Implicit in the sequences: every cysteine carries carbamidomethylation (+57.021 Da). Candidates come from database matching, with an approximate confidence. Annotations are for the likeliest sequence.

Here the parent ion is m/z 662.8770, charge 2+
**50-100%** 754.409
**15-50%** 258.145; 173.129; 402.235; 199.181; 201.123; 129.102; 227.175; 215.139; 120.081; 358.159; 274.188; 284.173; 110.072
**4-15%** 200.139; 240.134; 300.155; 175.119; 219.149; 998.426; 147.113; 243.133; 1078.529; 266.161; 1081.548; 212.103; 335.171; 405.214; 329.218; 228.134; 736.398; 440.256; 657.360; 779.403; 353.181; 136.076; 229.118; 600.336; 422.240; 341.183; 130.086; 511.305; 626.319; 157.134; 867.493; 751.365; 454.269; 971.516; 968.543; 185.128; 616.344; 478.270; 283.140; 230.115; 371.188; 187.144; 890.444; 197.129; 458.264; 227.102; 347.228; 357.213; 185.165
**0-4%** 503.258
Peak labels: 147.113: y1 +K, 402.235: y4 +PSA, 600.336: y6 +PT, 657.360: y7 +G, 754.409: y8 +P, 867.493: y9 +I, 968.543: y10 +T, 201.123: b2 +SL, 258.145: b3 +G, 357.213: b4 +V, 458.264: b5 +T, 129.102: y1-H2O, 130.086: y1-NH3, 200.139: y2-H2O, 736.398: y8-H2O, 240.134: b3-H2O, 173.129: a2, 329.218: a4, 353.181: internal PGPT
Top hit: SLGVTIPGPTPSAK
Certainty: 0.99
Modifications: none; Formula: C59H101N15O19; Theoretical neutral mass: 1323.7398 Da; Precursor error: -0.3 ppm; Share of listed intensity explained: 45%; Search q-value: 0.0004; Precursor neutral mass: 1323.739 Da; Residues the ladder does not order: S1-L2, P9-T10, P11-A13

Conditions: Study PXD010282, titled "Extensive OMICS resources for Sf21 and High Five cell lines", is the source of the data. The study covers Spodoptera frugiperda and Trichoplusia ni. Experimental condition: strain: Sf21; material: cells; extract: tryptic peptides, high pH reversed-phase prefractionated; method: MaxQuant Andromeda peak list, HCD FTMS. The proteins had been digested by trypsin. Fragment m/z values are singly charged equivalents where a charge could be assigned, and as recorded otherwise.